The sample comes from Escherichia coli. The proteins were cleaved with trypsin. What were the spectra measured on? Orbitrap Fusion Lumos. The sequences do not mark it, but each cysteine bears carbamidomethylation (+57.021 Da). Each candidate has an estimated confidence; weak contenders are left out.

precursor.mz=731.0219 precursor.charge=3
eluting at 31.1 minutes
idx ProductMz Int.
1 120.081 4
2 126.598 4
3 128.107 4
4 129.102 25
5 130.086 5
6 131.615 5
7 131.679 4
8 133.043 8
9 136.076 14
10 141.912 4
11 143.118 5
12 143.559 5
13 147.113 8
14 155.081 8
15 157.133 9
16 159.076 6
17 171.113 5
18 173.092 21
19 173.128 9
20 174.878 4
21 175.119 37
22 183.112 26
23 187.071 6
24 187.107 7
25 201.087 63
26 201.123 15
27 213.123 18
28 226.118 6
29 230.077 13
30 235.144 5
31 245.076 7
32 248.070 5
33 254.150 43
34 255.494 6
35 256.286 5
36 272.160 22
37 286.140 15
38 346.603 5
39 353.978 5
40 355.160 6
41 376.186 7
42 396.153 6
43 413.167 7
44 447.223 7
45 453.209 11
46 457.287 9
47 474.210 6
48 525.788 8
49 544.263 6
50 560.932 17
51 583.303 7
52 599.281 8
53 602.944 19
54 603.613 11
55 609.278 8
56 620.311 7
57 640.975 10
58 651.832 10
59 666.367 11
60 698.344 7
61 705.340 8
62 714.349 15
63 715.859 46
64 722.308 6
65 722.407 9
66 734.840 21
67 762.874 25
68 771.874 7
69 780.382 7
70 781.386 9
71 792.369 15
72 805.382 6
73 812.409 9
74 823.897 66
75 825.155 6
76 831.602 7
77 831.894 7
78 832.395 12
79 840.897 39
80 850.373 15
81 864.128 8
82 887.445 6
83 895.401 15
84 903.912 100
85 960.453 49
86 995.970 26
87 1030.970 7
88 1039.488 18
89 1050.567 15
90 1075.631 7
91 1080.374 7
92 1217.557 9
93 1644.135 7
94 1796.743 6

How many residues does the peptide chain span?
Residues: 19.

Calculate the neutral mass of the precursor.
With 1.00728 as the proton mass, (m/z − 1.00728) × 3 = 2190.044 Da.

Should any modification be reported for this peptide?
No, nothing to report.

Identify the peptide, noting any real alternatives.
LSALCSEGAHDQVYETVRR
Conf.: secure, 99%

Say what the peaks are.
- 175.12: y(1)
- 1050.57: y(8)
- 525.79: y(8)++
- 583.30: y(9)++
- 651.83: y(10)++
- 715.86: y(12)++
- 780.38: y(13)++
- 823.90: y(14)++
- 903.91: y(15)++
- 960.45: y(16)++
- 995.97: y(17)++
- 1039.49: y(18)++
- 201.12: b(2)
- 272.16: b(3)
- 771.87: y(13)-NH3++
- 895.40: y(15)-NH3++
- 1030.97: y(18)-NH3++
- 183.11: b(2)-H2O
- 254.15: b(3)-H2O
- 173.13: a(2)
- 159.08: int SA
- 187.07: int EG
- 248.07: int CS
- 133.04: imm(C(cam))
- 136.08: imm(Y)